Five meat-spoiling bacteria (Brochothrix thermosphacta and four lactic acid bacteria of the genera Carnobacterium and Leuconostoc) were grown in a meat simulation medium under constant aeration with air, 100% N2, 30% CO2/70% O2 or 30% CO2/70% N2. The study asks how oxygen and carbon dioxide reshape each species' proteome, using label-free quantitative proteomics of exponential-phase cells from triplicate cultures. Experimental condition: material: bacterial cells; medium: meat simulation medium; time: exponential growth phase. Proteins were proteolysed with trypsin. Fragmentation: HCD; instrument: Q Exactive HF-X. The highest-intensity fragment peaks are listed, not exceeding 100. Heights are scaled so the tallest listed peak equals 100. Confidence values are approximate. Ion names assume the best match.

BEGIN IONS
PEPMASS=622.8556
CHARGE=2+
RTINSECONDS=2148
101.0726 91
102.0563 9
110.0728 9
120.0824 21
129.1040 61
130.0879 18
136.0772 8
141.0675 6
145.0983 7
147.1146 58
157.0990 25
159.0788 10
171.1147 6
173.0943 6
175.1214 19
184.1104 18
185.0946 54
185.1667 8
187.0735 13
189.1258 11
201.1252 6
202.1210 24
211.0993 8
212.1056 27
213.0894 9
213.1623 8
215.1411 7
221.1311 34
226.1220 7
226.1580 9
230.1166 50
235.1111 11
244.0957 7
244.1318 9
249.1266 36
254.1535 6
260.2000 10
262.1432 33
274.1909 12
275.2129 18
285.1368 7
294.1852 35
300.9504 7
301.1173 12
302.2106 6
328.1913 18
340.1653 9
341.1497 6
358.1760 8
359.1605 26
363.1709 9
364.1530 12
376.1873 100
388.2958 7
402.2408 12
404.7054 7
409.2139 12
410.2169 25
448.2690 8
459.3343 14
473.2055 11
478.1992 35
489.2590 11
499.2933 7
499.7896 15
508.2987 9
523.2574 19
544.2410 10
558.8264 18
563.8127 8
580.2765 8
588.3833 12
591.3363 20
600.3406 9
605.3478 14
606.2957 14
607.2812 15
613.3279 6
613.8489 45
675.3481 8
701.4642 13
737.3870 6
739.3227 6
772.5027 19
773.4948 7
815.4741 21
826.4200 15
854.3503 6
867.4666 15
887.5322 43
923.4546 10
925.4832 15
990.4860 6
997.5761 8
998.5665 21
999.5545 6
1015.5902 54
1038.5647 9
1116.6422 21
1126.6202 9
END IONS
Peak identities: 147.1146 = y1 +K | 275.2129 = y2 +K | 388.2958 = y3 +L | 459.3343 = y4 +A | 588.3833 = y5 +E | 701.4642 = y6 +L | 772.5027 = y7 +A | 887.5322 = y8 +D | 1015.5902 = y9 +Q | 508.2987 = y9^2 | 1116.6422 = y10 +T | 558.8264 = y10^2 | 230.1166 = b2 +[+57.0215]-AT | 358.1760 = b3 +Q | 473.2055 = b4 +D | 544.2410 = b5 +A | 129.1040 = y1-H2O | 130.0879 = y1-NH3 | 997.5761 = y9-H2O | 998.5665 = y9-NH3 | 499.2933 = y9-H2O^2 | 499.7896 = y9-NH3^2 | 212.1056 = b2-H2O | 340.1653 = b3-H2O | 341.1497 = b3-NH3 | 101.0726 = a1 | 202.1210 = a2 | 613.8489 = p-H2O^2 | 102.0563 = imm(E)
Leading candidate: [+57.0215]-ATQDALEALKK (likely, 80%); or anything else (long shot, 20%)
Neutral mass: 1243.697 Da